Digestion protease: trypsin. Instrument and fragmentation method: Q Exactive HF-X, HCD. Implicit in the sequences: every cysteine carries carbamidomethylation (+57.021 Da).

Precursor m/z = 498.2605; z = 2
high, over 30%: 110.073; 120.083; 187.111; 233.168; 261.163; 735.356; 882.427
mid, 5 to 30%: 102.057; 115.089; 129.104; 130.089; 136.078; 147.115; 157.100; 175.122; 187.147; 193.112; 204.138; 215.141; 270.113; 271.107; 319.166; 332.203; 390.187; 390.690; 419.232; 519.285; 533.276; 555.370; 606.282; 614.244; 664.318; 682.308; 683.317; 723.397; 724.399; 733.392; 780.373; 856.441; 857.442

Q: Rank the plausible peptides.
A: IFAMNGTNK
Confidence: firm
Not ruled out: none close

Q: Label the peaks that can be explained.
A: 120.083 (F immonium), 129.104 (y1-H2O+), 130.089 (y1-NH3+), 147.115 (y1+), 233.168 (a2+), 261.163 (b2+), 332.203 (b3+), 419.232 (y4+), 533.276 (y5+), 664.318 (y6+), 735.356 (b7+), 882.427 (y8+)

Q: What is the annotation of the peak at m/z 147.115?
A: m/z 147.115 corresponds to y1+, i.e. the last residue (K), charge 1+.

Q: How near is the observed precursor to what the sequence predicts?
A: From the calculated m/z, 498.2526, an error of +15.9 ppm follows.

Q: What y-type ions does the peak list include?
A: y1, y4, y5, y6 and y8.